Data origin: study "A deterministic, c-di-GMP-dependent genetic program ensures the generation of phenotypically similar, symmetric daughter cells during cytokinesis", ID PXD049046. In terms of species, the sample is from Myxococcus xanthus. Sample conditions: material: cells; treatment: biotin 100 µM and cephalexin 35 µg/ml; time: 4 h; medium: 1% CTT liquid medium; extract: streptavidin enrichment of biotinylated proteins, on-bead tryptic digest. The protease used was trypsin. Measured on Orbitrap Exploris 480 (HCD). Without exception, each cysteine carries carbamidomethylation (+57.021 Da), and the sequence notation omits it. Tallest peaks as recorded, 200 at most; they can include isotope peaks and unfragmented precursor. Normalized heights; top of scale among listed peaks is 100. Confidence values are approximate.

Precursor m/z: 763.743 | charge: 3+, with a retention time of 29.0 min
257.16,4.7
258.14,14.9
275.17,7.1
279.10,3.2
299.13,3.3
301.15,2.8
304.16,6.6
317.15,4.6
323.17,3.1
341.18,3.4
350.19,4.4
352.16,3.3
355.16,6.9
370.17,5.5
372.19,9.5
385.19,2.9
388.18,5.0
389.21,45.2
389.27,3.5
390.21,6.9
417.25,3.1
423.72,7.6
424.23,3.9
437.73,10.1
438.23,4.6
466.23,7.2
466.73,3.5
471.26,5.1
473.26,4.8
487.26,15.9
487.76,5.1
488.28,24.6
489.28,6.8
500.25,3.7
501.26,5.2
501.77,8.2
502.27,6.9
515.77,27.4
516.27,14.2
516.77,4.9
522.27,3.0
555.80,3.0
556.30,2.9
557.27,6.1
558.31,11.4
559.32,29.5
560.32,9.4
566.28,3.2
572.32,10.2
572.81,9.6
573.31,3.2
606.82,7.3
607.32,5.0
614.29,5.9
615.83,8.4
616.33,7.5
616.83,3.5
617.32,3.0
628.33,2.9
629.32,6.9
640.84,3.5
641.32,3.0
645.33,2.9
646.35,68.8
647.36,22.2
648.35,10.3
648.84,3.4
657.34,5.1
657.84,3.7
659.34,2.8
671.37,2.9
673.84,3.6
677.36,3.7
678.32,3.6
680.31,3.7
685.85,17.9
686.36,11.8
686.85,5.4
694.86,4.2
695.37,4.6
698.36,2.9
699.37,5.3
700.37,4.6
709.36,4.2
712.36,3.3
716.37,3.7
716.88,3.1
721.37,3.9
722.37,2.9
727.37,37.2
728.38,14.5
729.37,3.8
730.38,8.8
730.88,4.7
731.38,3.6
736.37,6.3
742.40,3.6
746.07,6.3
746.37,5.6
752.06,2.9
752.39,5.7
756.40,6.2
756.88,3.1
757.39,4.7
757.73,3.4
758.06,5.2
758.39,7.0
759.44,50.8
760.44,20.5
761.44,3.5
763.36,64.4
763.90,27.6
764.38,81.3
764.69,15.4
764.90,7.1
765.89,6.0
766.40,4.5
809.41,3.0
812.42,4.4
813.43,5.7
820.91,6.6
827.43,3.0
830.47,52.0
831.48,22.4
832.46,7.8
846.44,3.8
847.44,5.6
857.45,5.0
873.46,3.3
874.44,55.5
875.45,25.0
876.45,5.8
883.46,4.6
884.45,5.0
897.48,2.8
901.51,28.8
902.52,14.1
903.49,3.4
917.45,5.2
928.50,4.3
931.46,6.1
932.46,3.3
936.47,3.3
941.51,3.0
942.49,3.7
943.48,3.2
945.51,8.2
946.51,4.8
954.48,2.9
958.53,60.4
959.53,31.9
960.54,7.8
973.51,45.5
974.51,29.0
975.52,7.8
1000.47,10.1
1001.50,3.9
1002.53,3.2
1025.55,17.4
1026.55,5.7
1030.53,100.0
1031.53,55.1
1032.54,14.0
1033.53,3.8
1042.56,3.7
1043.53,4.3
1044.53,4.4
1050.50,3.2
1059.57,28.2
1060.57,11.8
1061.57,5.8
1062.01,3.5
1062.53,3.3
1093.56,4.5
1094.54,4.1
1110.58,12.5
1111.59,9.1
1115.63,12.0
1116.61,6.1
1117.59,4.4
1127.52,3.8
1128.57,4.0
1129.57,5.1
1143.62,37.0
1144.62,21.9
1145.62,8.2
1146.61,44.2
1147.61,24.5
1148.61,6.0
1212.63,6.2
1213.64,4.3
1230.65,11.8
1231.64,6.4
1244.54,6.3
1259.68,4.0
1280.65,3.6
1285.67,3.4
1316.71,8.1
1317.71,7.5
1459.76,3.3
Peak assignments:
275.17,y2
389.21,y3
488.28,y4
559.32,y5
646.35,y6
759.44,y7
830.47,y8
901.51,y9
958.53,y10
1059.57,y11
1146.61,y12
1316.71,y14
557.27,b5
614.29,b6
727.37,b7
874.44,b8
437.73,b8 2+
973.51,b9
487.26,b9 2+
1030.53,b10
515.77,b10 2+
1143.62,b11
572.32,b11 2+
1230.65,b12
615.83,b12 2+
694.86,b14 2+
1459.76,b15
730.38,b15 2+
765.89,b16 2+
257.16,y2-H2O
258.14,y2-NH3
372.19,y3-NH3
471.26,y4-NH3
629.32,y6-NH3
941.51,y10-NH3
1042.56,y11-NH3
1129.57,y12-NH3
299.13,b6-NH3 2+
709.36,b7-H2O
1212.63,b12-H2O
606.82,b12-H2O 2+
657.34,b13-H2O 2+
685.85,b14-H2O 2+
721.37,b15-H2O 2+
756.88,b16-H2O 2+
757.39,b16-NH3 2+
857.45,b18-NH3 2+
942.49,b20-NH3 2+
846.44,a8
945.51,a9
757.73,p-H2O 3+
758.06,p-NH3 3+
301.15,internal-TGAA
304.16,internal-FVG
317.15,internal-STGA
417.25,internal-GIFV
390.21,y3 M+1
438.23,b8 2+ M+1
487.76,b9 2+ M+1
489.28,y4 M+1
516.27,b10 2+ M+1
516.77,b10 2+ M+2
560.32,y5 M+1
607.32,b12-H2O 2+ M+1
616.33,b12 2+ M+1
616.83,b12 2+ M+2
647.36,y6 M+1
657.84,b13-H2O 2+ M+1
686.36,b14-H2O 2+ M+1
686.85,b14-H2O 2+ M+2
728.38,b7 M+1
729.37,b7 M+2
730.88,b15 2+ M+1
731.38,b15 2+ M+2
760.44,y7 M+1
766.40,b16 2+ M+1
831.48,y8 M+1
875.45,b8 M+1
876.45,b8 M+2
902.52,y9 M+1
946.51,a9 M+1
959.53,y10 M+1
960.54,y10 M+2
974.51,b9 M+1
975.52,b9 M+2
1031.53,b10 M+1
1032.54,b10 M+2
1060.57,y11 M+1
1061.57,y11 M+2
1144.62,b11 M+1
1145.62,b11 M+2
1147.61,y12 M+1
1213.64,b12-H2O M+1
1231.64,b12 M+1
1317.71,y14 M+1
Top hit: AAREEGIFVGISTGAALSAVNQK [99%]
Modified residues: none
Bonds covered: 17 of 22
Source protein: Cysteine synthase (cysK, A0A7Y4MTW2)
Species: Myxococcus xanthus
Measured neutral mass: 2288.207 Da
Order taken from the database: A1-E5, Q22-K23